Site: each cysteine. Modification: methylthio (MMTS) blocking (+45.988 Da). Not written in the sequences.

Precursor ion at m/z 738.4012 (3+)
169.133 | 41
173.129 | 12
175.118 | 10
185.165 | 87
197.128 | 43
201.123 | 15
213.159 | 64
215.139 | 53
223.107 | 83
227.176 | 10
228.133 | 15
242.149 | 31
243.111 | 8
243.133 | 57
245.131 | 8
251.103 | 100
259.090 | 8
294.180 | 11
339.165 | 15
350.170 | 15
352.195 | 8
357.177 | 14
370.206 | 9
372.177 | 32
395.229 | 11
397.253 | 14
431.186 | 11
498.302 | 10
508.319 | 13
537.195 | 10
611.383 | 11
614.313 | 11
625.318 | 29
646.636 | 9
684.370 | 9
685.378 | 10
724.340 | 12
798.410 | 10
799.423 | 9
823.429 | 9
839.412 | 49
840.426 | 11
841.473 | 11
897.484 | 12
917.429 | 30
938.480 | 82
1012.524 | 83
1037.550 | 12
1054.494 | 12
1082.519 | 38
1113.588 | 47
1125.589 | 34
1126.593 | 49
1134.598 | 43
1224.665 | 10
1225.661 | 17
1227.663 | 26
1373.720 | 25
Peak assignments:
397.253 y_3
498.302 y_4
611.383 y_5
841.473 y_7
1012.524 y_9
1113.588 y_10
1373.720 y_12
243.133 b_2
372.177 b_3
938.480 y_8-NH3
799.423 y_14-NH3^2+
215.139 a_2
339.165 internal-EVQ-H2O
352.195 internal-LTH
357.177 internal-EVQ
370.206 internal-QLQ
Proposed sequence: IEEVQLQFLTGNTELTHLK
Conf.: confident, 99%
Other contenders: -
Elemental formula: C99H161N25O32 | Precursor error: +3.5 ppm | Protein match: Vacuolar membrane protein PEP3 (PEP3, P27801) | Organism: Saccharomyces cerevisiae

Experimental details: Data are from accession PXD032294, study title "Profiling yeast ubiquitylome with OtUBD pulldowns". Species of origin: Saccharomyces cerevisiae. Recorded for this sample: material: whole cell lysate, affinity pulldown eluate; medium: YPD; time: mid-exponential phase. Peptides were produced with trypsin as the protease. Measurements were performed with Q Exactive as the instrument.